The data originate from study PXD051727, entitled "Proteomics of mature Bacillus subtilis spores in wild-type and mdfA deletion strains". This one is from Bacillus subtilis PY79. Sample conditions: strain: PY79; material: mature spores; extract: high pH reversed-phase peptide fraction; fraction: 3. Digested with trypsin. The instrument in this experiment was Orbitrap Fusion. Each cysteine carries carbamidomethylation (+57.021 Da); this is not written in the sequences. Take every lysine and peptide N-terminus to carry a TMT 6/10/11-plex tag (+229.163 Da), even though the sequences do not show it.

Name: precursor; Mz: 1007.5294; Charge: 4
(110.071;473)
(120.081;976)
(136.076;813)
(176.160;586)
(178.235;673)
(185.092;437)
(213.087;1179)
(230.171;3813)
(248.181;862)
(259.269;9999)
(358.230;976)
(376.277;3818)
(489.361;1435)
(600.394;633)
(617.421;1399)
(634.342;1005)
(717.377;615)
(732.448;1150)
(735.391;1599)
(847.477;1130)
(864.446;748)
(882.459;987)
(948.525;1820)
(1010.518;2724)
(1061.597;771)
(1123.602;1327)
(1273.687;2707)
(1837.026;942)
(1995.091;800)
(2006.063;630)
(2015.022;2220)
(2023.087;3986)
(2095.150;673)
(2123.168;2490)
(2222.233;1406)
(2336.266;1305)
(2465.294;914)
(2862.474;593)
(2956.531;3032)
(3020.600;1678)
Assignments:
376.277: y(1)+
489.361: y(2)+
617.421: y(3)+
732.448: y(4)+
847.477: y(5)+
948.525: y(6)+
1273.687: y(9)+
358.230: b(1)+
634.342: b(3)+
735.391: b(4)+
882.459: b(5)+
1010.518: b(6)+
1123.602: b(7)+
1837.026: b(11)+
2023.087: b(13)+
600.394: y(3)-NH3+
717.377: b(4)-H2O+
864.446: b(5)-H2O+
2006.063: b(13)-NH3+
1995.091: a(13)+
185.092: internal-PD-CO
213.087: internal-PD
120.081: immonium F
230.171: tag ion
Sequence: QFETFQILNEKGEVVNEAAM[+15.9949]PDLTDDQLK selected as M+1
Confidence: low
Next best: QFETFQILNEKGEVVN[+0.9840]EAAM[+15.9949]PDLTDDQLK - very low; QFETFQILN[+0.9840]EKGEVVNEAAM[+15.9949]PDLTDDQLK - very low
Protein match: Pyruvate dehydrogenase E1 component subunit alpha (pdhA, P21881)
Neutral mass: 4026.088 Da (M+1 peak)